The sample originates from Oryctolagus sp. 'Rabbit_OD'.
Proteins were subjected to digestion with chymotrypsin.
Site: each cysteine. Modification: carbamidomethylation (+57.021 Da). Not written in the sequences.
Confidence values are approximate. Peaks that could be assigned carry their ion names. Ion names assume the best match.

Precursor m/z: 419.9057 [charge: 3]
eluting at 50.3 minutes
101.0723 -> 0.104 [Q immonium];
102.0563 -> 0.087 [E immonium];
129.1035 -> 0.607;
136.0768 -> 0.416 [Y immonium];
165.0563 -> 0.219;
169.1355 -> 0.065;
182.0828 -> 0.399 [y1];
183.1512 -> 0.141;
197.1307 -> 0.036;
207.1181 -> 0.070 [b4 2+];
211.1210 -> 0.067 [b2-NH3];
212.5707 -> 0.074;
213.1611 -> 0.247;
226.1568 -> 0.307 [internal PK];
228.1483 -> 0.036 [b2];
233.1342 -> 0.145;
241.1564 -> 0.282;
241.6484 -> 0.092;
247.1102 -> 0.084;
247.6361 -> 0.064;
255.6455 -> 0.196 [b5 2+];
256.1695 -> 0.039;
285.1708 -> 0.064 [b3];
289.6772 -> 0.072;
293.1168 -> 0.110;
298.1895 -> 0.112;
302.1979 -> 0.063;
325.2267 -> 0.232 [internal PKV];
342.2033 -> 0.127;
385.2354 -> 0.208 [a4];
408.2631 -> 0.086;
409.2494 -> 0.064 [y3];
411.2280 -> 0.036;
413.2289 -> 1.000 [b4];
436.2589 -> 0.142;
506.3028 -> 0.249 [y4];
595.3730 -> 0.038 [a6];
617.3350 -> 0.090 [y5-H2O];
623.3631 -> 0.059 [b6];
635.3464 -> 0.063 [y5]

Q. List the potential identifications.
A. ARGQPLEPKVY [almost certain]

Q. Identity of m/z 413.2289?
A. The ion observed at m/z 413.2289 is b4. It represents the first 4 residues (ARGQ), charge 1+.

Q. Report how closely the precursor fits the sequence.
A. The mass error is +6.0 ppm, as the calculated m/z is 419.9032.

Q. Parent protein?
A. Ig gamma chain C region (P01870, Oryctolagus cuniculus), residues 215 to 225; number of other genes with the same peptide: 1.